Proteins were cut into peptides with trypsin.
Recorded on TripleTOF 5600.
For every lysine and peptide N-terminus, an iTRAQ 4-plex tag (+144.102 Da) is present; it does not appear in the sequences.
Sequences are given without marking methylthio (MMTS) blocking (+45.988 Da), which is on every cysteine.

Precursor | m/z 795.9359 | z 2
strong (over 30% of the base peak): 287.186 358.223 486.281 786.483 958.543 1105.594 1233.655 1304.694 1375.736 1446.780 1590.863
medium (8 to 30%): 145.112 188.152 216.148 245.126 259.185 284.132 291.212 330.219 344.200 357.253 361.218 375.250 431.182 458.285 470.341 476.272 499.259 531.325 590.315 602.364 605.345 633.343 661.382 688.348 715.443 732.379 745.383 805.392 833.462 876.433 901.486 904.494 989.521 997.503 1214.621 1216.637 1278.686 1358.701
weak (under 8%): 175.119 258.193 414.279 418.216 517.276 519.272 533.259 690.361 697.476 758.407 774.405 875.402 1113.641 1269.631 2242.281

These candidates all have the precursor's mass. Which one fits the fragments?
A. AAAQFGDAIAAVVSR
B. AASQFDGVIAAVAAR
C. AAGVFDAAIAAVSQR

Which one? A, AAAQFGDAIAAVVSR.

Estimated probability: 99%
Matched peaks: {"parent": 1590.863, "y11": 1105.594, "y8": 786.483, "y10": 958.543, "y14": 1375.736, "b4": 486.281, "y13": 1304.694, "b3": 358.223, "b2": 287.186, "y12": 1233.655, "b1": 216.148, "a4": 458.285, "b7": 805.392, "b8": 876.433, "b5": 633.343, "y6": 602.364, "y12-NH3": 1216.637, "y7": 715.443, "y3": 361.218, "b9": 989.521, "a1": 188.152, "a2": 259.185, "y5": 531.325, "y14-NH3": 1358.701, "y2-NH3": 245.126, "y1": 175.119, "b6": 690.361}